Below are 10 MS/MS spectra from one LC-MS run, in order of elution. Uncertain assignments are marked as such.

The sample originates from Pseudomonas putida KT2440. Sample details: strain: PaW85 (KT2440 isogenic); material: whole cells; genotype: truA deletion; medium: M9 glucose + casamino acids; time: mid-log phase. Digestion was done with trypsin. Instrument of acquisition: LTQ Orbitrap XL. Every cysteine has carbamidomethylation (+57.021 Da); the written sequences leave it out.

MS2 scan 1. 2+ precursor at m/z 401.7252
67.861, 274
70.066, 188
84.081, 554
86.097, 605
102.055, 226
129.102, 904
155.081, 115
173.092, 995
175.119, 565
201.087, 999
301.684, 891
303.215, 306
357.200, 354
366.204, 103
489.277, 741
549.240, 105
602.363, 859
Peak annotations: 201.09 -> b2, 173.09 -> a2, 301.68 -> y5^2, 602.36 -> y5, 489.28 -> y4, 86.10 -> immonium L/I, 175.12 -> y1, 84.08 -> immonium K-NH3, 357.20 -> y6-H2O^2, 303.22 -> y2, 102.06 -> immonium E, 366.20 -> y6^2
Ranked matches: {"AELGEKR": "90%"}
Modifications: none; Backbone bonds with an ion: 5 of 6; Organism: Pseudomonas putida

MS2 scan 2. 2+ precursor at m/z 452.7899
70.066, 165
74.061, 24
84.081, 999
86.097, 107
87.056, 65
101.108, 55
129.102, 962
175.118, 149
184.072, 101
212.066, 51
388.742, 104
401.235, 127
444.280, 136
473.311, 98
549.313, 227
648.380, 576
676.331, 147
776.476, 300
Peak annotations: 84.08 -> immonium K-NH3, 648.38 -> y5, 776.48 -> y6, 549.31 -> y4, 175.12 -> y1, 444.28 -> precursor-NH3^2, 388.74 -> y6^2, 101.11 -> a1
Ranked matches: {"KKVFVQR": "90%"}
Modifications: none; Backbone bonds with an ion: 4 of 6; Organism: Pseudomonas putida

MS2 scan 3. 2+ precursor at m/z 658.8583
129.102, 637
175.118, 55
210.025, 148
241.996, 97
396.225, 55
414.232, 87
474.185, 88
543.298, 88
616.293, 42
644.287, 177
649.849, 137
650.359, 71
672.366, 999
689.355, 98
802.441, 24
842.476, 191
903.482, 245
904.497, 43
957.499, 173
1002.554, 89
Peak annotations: 903.48 -> y8, 649.85 -> precursor-H2O^2, 689.36 -> y6, 1002.55 -> y9, 414.23 -> b4, 175.12 -> y1, 396.23 -> b4-H2O, 802.44 -> y7
Ranked matches: {"EGKVTLAEVSQR": "90%"}
Modifications: none; Backbone bonds with an ion: 5 of 11; Organism: Pseudomonas putida

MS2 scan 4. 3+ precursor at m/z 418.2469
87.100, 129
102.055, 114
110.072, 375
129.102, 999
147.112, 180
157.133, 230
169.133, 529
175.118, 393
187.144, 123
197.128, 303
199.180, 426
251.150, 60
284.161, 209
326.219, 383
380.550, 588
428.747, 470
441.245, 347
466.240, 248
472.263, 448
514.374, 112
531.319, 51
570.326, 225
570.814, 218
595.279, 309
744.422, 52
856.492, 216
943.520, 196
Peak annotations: 129.10 -> y1-H2O, 380.55 -> y10^3, 428.75 -> y7^2, 472.26 -> y8^2, 570.33 -> y10^2, 856.49 -> y7, 284.16 -> internal-PVS, 943.52 -> y8, 147.11 -> y1, 102.06 -> immonium E, 531.32 -> y4
Ranked matches: {"IPVSPEVDRIK": "95%"}
Modifications: none; Backbone bonds with an ion: 5 of 10; Organism: Pseudomonas putida

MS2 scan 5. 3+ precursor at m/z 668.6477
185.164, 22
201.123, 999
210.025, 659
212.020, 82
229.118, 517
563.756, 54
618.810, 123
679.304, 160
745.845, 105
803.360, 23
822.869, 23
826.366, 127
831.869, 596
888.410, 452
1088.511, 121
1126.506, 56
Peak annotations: 201.12 -> a2, 831.87 -> y15^2, 229.12 -> b2, 1088.51 -> y9, 745.85 -> y13^2, 803.36 -> y14^2, 822.87 -> y15-H2O^2
Ranked matches: {"DLLGDSSEVSLSHKNCDK": "90%"}
Modifications: only the fixed ones; Backbone bonds with an ion: 5 of 17; Organism: Pseudomonas putida

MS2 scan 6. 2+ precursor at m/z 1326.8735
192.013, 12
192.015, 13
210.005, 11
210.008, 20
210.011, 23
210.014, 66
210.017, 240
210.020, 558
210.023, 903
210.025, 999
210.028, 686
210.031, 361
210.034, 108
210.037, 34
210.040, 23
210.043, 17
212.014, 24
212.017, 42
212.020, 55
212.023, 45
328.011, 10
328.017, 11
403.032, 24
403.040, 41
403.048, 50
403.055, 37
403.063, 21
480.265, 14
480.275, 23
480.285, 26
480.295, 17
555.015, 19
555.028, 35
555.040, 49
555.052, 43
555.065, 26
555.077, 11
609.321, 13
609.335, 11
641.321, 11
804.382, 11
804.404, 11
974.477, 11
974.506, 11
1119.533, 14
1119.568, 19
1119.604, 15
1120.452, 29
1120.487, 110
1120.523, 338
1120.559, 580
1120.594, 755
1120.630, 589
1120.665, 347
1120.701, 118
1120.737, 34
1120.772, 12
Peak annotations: none made
Ranked matches: unidentified

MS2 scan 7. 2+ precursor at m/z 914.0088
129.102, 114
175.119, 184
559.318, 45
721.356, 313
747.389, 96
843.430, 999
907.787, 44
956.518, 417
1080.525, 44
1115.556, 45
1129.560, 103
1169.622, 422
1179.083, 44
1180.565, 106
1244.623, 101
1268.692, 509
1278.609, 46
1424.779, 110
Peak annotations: 843.43 -> y7, 1268.69 -> y11, 1169.62 -> y10, 956.52 -> y8, 175.12 -> y1, 1424.78 -> y13, 559.32 -> b6
Ranked matches: {"AALFGVVNVIPQENSLR": "90%"}
Modifications: none; Backbone bonds with an ion: 6 of 16; Organism: Pseudomonas putida

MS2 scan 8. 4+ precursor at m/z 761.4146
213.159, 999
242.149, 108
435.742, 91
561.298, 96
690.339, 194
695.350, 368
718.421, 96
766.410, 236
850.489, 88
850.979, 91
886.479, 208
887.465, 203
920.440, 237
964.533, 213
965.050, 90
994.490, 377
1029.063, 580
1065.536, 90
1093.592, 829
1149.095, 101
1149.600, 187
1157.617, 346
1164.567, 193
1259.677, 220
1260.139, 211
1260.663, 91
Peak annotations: 213.16 -> b2, 1093.59 -> y20^2, 1029.06 -> y19^2, 1157.62 -> y21^2, 1259.68 -> y23^2, 964.53 -> y18^2, 887.47 -> y25^3, 1149.60 -> y21-NH3^2 13C, 242.15 -> internal-LQ, 1149.10 -> y21-NH3^2, 718.42 -> y7, 850.49 -> y16^2
Ranked matches: {"IVVAAAGFQEEDLDLQVEKGVLTVTGGKR": "90%"}
Modifications: none; Backbone bonds with an ion: 9 of 28; Organism: Pseudomonas putida

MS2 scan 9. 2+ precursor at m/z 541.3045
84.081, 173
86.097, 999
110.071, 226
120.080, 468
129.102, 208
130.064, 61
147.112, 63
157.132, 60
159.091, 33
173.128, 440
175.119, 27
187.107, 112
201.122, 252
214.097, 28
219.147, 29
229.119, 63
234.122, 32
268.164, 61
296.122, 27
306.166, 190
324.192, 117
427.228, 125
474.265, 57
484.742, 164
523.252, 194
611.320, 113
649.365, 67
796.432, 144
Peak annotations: 86.10 -> immonium L/I, 120.08 -> immonium F, 201.12 -> internal-DL-CO, 796.43 -> y6, 187.11 -> b2, 649.37 -> y5, 229.12 -> internal-DL, 268.16 -> b3-H2O, 175.12 -> y1
Ranked matches: {"VSVFVDLFR": "75%", "something else": "25%"}

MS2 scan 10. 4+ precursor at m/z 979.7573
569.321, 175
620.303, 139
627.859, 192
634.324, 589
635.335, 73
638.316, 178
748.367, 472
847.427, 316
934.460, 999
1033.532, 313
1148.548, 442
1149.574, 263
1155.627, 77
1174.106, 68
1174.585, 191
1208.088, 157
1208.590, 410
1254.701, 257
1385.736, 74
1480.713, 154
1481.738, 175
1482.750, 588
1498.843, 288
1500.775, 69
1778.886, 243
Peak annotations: 934.46 -> y9, 634.32 -> y6, 1482.75 -> b29-H2O^2, 748.37 -> y7, 1148.55 -> y11, 847.43 -> y8, 1033.53 -> y10, 1254.70 -> b12, 627.86 -> b12^2, 569.32 -> b11-H2O^2, 1480.71 -> y14, 1155.63 -> b11
Ranked matches: {"ANKLQDTALSLVM(+15.99)LPLDGPGNATVFNADVSVNPASTMK": "30%", "ANKLQDTALSLVMLPLDGP(+15.99)GNATVFNADVSVNPASTMK": "25%", "something else": "45%"}